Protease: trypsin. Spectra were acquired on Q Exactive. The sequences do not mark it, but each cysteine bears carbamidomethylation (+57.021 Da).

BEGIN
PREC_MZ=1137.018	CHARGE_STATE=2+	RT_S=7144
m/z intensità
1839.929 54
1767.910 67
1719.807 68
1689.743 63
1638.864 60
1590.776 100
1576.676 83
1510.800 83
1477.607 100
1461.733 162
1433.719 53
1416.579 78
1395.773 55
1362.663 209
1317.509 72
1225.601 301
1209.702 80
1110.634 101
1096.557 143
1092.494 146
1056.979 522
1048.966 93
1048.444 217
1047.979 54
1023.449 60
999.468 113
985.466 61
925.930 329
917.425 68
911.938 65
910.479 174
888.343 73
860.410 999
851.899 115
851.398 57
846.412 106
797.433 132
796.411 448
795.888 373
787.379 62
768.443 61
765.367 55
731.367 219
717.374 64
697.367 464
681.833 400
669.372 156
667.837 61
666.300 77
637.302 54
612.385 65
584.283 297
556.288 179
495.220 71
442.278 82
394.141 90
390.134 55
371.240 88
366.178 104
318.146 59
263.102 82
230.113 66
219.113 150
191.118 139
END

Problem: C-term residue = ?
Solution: Alanine [A].

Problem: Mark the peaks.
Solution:
y9	1048.444
y12	1477.607
y13	1576.676
b2	219.113
b5	584.283
b6	697.367
b8	910.479
b9	1096.557
b10	1225.601
b11	1362.663
b11²⁺	681.833
b12	1461.733
b12²⁺	731.367
b13	1590.776
b13²⁺	795.888
b14	1719.807
b14²⁺	860.410
b15²⁺	925.930
b16²⁺	999.468
b17²⁺	1056.979
b18²⁺	1092.494
b13-NH3²⁺	787.379
b14-H2O²⁺	851.398
b14-NH3²⁺	851.899
b15-NH3²⁺	917.425
b17-H2O²⁺	1047.979
a2	191.118
a5	556.288
a6	669.372
FD internal	263.102
LDH internal	366.178
EEM internal	390.134
MFD internal	394.141
EHVE internal	495.220

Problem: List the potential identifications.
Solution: AFLDHLVNWEHVEEMFDAA, probability 99%